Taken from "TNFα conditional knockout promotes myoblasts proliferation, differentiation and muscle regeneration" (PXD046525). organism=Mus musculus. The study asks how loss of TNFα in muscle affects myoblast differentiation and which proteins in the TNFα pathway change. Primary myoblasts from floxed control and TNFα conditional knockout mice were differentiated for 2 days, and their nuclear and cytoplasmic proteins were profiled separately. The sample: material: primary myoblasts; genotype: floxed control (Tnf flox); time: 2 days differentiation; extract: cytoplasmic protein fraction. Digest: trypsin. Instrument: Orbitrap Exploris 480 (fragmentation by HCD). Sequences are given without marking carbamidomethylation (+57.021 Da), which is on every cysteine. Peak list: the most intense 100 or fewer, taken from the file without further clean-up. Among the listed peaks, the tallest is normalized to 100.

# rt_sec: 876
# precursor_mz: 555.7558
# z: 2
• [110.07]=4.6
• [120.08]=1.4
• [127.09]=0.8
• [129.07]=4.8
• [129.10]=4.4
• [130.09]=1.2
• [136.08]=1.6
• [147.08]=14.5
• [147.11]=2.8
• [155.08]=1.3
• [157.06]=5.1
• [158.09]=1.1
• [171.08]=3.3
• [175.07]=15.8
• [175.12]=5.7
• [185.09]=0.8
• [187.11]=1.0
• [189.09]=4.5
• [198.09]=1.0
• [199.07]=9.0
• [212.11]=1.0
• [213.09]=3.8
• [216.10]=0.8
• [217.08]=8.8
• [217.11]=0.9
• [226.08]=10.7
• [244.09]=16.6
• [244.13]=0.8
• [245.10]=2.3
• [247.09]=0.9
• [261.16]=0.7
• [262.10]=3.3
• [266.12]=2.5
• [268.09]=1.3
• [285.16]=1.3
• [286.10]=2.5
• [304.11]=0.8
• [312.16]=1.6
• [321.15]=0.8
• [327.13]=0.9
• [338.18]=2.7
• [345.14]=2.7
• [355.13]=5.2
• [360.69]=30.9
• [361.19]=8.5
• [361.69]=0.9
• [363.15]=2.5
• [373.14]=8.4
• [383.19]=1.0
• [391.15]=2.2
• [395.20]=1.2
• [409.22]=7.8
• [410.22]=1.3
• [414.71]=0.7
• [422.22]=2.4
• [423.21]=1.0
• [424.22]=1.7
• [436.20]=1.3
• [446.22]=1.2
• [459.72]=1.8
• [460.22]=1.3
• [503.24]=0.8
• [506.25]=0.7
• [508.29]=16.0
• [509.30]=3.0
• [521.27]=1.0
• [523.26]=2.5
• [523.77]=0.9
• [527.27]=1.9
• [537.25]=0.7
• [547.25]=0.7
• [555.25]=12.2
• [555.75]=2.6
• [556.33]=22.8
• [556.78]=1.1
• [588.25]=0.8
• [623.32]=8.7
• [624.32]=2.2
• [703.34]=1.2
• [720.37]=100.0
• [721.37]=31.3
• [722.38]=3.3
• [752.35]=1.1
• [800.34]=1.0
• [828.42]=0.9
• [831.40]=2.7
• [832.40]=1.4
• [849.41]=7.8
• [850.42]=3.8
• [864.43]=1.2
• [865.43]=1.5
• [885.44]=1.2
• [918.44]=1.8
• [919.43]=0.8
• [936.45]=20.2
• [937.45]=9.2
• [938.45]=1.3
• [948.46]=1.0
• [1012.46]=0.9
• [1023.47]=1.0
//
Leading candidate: SSSEPDVAYR
Conf.: very high
Calculated monoisotopic mass: 1109.4989 Da
Precursor error: -1.7 ppm
Share of listed intensity explained: 76%
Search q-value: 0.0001
Neutral mass: 1109.497 Da
What each peak is:
| m/z | ion |
|---|---|
| 720.37 | y6 |
| 721.37 | y6 13C |
| 360.69 | y6++ |
| 936.45 | y8 |
| 244.09 | b3-H2O |
| 508.29 | y4 |
| 175.07 | b2 |
| 147.08 | a2 |
| 937.45 | y8 13C |
| 199.07 | SE-H2O internal |
| 217.08 | SE internal |
| 623.32 | y5 |
| 361.19 | y6++ 13C |
| 373.14 | b4-H2O |
| 409.22 | y3 |
| 849.41 | y7 |
| 175.12 | y1 |
| 157.06 | b2-H2O |
| 189.09 | SE-CO internal |
| 213.09 | PD internal |
| 850.42 | y7 13C |
| 262.10 | b3 |
| 722.38 | y6 13C2 |
| 509.30 | y4 13C |
| 338.18 | y2 |
| 831.40 | y7-H2O |
| 555.75 | parent++ |
| 286.10 | SSE-H2O internal |
| 363.15 | a4 |
| 245.10 | b3-H2O 13C |
| 624.32 | y5 13C |
| 391.15 | b4 |
| 918.44 | y8-H2O |
| 459.72 | y8-H2O++ |
| 312.16 | PDV internal |
| 136.08 | Y immonium |
| 832.40 | y7-H2O 13C |
| 410.22 | y3 13C |
| 938.45 | y8 13C2 |
| 460.22 | y8-H2O++ 13C |
| 703.34 | y6-NH3 |
| 158.09 | y1-NH3 |
| 1023.47 | y9 |
| 383.19 | PDVA internal |
| 361.69 | y6++ 13C2 |
| 304.11 | SSE internal |
| 321.15 | y2-NH3 |
| 919.43 | y8-NH3 |
| 503.24 | y9-H2O++ |
| 185.09 | PD-CO internal |